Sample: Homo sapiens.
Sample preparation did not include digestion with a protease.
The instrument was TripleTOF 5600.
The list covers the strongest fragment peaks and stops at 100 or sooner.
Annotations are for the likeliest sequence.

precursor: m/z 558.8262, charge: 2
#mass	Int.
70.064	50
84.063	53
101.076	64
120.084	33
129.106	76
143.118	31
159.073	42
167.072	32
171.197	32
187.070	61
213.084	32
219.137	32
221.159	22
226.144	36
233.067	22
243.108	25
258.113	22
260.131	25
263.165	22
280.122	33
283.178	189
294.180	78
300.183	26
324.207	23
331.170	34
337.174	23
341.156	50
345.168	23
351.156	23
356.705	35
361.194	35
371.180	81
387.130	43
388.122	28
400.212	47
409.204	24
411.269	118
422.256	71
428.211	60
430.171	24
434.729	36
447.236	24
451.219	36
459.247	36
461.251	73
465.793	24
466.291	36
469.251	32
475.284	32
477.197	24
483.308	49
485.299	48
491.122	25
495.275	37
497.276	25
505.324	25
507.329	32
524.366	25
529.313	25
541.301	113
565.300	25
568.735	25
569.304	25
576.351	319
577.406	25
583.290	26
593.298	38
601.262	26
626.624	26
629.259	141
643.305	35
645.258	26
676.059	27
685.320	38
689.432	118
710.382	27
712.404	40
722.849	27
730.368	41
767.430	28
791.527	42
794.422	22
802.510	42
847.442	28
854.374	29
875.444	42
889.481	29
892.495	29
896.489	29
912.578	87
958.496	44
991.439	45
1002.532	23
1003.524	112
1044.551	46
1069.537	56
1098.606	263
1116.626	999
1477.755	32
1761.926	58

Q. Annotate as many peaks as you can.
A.
m/z 70.06: imm. P
m/z 187.07: b2
m/z 294.18: y2
m/z 428.21: b4
m/z 465.79: y8^2
m/z 541.30: b5
m/z 576.35: y5
m/z 689.43: y6
m/z 802.51: y7

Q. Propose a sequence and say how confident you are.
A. GEQLLPGKKF
Confidence: high

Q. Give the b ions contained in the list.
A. b2, b4 and b5.

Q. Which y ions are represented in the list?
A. y2, y5, y6, y7 and y8.